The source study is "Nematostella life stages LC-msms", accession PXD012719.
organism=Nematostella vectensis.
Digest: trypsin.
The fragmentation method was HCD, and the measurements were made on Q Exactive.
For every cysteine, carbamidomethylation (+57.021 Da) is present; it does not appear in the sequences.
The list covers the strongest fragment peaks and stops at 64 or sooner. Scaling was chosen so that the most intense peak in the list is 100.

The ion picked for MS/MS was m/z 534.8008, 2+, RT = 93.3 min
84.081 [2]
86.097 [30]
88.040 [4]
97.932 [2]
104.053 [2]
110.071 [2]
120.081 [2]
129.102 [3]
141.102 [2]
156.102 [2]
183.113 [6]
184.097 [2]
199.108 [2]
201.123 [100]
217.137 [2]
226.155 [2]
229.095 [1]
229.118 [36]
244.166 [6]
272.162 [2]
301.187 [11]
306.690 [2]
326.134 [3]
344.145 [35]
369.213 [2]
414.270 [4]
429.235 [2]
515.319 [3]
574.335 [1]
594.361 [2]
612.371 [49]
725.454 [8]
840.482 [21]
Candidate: DLDIPTLGPK (confidence 99%)
Share of listed intensity explained: 92% | Cleavages seen: 7 of 9 | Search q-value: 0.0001 | Protein match: Myophilin-like protein (NEMVEDRAFT_v1g203298, A7RWR1) | Observed mass: 1067.587 Da
Fragment assignments:
  84.081 imm K-NH3
  86.097 imm L/I
  88.040 a1
  129.102 y1-H2O
  199.108 int(PT)
  201.123 a2
  226.155 y2-H2O
  229.118 b2
  244.166 y2
  272.162 int(TLG)
  301.187 y3
  306.690 y6(2+)
  326.134 b3-H2O
  344.145 b3
  369.213 int(PTLG)
  414.270 y4
  515.319 y5
  594.361 y6-H2O
  612.371 y6
  725.454 y7
  840.482 y8